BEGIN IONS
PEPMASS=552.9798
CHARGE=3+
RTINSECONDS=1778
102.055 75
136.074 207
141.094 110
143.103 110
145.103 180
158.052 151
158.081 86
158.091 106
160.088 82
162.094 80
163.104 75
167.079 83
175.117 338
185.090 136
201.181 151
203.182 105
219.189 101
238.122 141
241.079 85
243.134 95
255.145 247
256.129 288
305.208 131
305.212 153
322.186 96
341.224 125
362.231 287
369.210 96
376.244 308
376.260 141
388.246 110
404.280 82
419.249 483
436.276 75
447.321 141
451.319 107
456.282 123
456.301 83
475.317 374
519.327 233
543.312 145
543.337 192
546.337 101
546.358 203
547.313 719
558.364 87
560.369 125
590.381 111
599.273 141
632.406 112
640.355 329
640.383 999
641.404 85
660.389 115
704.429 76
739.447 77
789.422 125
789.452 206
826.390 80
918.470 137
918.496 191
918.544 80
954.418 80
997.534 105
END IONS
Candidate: (+304.21)-NQLEEVPSALPR (confident)
Mods: an iTRAQ 8-plex tag on the N-terminus
Theoretical neutral mass: 1655.9149 Da
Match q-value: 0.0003
Protein match: LRRNT domain-containing protein (PRELP, A0ABI7XYS0)
Residues: 157-168
Observed mass: 1655.918 Da
Residues the ladder does not order: P7-S8, A9-P11
Marked peaks: 175.117: y1+; 456.301: y4+; 640.383: y6+; 739.447: y7+; 997.534: y9+; 419.249: b1+; 547.313: b2+; 660.389: b3+; 789.452: b4+; 918.496: b5+; 158.091: y1-NH3+; 255.145: y2-NH3+; 519.327: a2+; 632.406: a3+; 256.129: int PSA; 102.055: imm. E; 305.212: intact tag

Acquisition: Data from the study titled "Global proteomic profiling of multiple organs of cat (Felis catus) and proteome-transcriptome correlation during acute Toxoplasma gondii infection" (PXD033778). organism=Felis catus. Sample conditions: time: 7 days post-infection. Digest: trypsin. Tandem mass spectra were obtained on TripleTOF 5600.